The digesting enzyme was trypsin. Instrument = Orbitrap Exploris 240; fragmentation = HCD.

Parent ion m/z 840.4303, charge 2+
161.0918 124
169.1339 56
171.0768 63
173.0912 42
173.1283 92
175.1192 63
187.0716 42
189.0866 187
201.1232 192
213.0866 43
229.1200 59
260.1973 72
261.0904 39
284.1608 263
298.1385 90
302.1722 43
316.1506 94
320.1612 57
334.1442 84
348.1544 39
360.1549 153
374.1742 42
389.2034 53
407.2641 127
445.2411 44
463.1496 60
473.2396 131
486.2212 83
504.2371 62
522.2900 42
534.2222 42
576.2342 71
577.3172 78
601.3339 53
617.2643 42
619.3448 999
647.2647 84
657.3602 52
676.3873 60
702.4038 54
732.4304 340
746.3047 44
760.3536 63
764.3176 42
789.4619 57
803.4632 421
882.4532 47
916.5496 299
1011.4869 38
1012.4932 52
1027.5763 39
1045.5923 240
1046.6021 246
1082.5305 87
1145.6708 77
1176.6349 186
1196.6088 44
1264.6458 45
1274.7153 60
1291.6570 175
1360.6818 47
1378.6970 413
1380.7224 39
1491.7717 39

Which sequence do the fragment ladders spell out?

The precursor is at m/z 840.4303, its charge is 2+, and its neutral mass is 1678.846 Da.

y series read C-terminus first; origin at water plus a proton (19.018):
y2 260.1973: +241.1795 = a mass that would fit K + L/I
y3 407.2641: +147.0668 = F
y4 522.2900: +115.0259 = D
y5 619.3448: +97.0548 = P
y6 732.4304: +113.0856 = L/I
y7 803.4632: +71.0328 = A
y8 916.5496: +113.0864 = L/I
y9 1045.5923: +129.0427 = E
y10 1176.6349: +131.0426 = M
y11 1291.6570: +115.0221 = D
y12 1378.6970: +87.0400 = S
y13 1491.7717: +113.0747 = L/I
Subtract the last y ion from the whole peptide (MH+): 188.08 = a mass that would fit G + M, or S + T

b ladder from the N-terminus, baseline proton = 1.007:
b2 189.0866: +188.0793 = a mass that would fit G + M, or S + T
b3 302.1722: +113.0856 = L/I
b4 389.2034: +87.0312 = S
b5 504.2371: +115.0337 = D
b7 764.3176: +260.0805 = a mass that would fit E + M

So far the sequence reads [188.0793]LSDMELALPDF[241.1795], with masses in place of the unread parts. Mass does not tell L from I, so L stands for either.

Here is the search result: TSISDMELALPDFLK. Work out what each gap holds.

TS weighs 188.080, for the gap of 188.0793.
LK weighs 241.179, for the gap of 241.1795.
The peptide's calculated mass is 1678.849 Da.

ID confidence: confident, 99%
Matched peaks:
260.20 y2
407.26 y3
522.29 y4
619.34 y5
732.43 y6
803.46 y7
916.55 y8
1045.59 y9
1176.63 y10
1291.66 y11
1378.70 y12
1491.77 y13
189.09 b2
302.17 b3
389.20 b4
504.24 b5
764.32 b7
601.33 y5-H2O
1027.58 y9-H2O
1360.68 y12-H2O
171.08 b2-H2O
284.16 b3-H2O
486.22 b5-H2O
617.26 b6-H2O
746.30 b7-H2O
161.09 a2
173.13 internal SI-CO
201.12 internal SI
213.09 internal PD
261.09 internal ME
298.14 internal ISD-H2O
316.15 internal ISD
360.15 internal PDF
374.17 internal MEL
463.15 internal SDME
473.24 internal LPDF
1046.60 y9 M+1